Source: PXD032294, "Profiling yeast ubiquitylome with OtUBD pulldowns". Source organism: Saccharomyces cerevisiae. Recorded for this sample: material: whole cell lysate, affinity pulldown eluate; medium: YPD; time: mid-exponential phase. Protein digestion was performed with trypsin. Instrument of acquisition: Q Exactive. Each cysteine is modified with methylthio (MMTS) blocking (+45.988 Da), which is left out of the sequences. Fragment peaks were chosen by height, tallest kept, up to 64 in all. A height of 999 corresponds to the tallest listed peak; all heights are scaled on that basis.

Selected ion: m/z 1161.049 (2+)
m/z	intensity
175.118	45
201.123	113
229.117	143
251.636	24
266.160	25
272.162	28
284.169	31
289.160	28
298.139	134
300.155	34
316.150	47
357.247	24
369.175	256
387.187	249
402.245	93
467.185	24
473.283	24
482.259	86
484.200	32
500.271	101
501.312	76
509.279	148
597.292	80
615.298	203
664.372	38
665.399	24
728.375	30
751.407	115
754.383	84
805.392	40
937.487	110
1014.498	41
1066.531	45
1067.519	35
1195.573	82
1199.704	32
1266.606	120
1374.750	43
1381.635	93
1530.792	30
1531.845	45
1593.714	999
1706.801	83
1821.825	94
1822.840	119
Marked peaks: 175.118: y1; 201.123: a2; 229.117: b2; 272.162: internal LSA; 289.160: y2; 298.139: b3-H2O; 300.155: internal ALD; 316.150: b3; 369.175: b4-H2O; 387.187: b4; 402.245: y3; 482.259: b5-H2O; 500.271: b5; 501.312: y4; 597.292: b6-H2O; 615.298: b6; 664.372: y5; 728.375: b7; 751.407: y6; 937.487: y7; 1066.531: y8; 1195.573: y9; 1266.606: y10; 1381.635: y11; 1593.714: y13; 1706.801: y14; 1821.825: y15; 1822.840: y15 isotope
Best hit: DLSALDLPDDAEEWSYVLNR - 99%
Modifications: none; Formula: C102H153N25O37; Bond coverage: 17 of 19; Source protein: rDNA transcriptional regulator POL5 (POL5, P39985); Residues: 31-50; Organism: Saccharomyces cerevisiae; Observed mass: 2320.083 Da